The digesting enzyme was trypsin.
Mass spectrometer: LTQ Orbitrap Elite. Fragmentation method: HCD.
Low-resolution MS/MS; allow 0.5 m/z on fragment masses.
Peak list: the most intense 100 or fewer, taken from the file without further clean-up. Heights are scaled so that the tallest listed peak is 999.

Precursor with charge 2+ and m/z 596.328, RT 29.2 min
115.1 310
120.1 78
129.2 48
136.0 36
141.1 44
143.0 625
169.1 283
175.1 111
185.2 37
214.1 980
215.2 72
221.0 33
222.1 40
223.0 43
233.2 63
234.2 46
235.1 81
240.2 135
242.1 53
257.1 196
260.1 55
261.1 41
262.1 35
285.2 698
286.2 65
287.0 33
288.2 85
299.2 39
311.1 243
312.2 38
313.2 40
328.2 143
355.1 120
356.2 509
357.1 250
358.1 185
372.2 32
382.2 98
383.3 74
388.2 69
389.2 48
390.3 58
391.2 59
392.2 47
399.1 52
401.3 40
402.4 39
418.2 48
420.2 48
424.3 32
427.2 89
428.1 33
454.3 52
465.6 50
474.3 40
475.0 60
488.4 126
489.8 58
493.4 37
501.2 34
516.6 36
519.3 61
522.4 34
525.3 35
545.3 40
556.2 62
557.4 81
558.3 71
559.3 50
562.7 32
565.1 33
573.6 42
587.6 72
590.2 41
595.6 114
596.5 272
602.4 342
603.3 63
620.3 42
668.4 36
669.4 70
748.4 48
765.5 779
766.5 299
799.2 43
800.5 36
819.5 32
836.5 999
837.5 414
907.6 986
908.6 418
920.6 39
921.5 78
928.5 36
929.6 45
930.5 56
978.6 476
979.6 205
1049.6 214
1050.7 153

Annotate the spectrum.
[(175.1, "y1 +R"), (288.2, "y2 +L"), (401.3, "y3 +L"), (488.4, "y4 +S"), (602.4, "y5 +N"), (765.5, "y6 +Y"), (836.5, "y7 +A"), (907.6, "y8 +A"), (978.6, "y9 +A"), (1049.6, "y10 +A"), (143.0, "b2 +AA"), (214.1, "b3 +A"), (285.2, "b4 +A"), (356.2, "b5 +A"), (427.2, "b6 +A"), (748.4, "y6-NH3"), (819.5, "y7-NH3"), (115.1, "a2"), (257.1, "a4"), (328.2, "a5"), (428.1, "b6 isotope"), (603.3, "y5 isotope"), (766.5, "y6 isotope"), (837.5, "y7 isotope"), (908.6, "y8 isotope"), (979.6, "y9 isotope"), (1050.7, "y10 isotope")]

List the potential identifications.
{"AAAAAAYNSLLR": 0.99}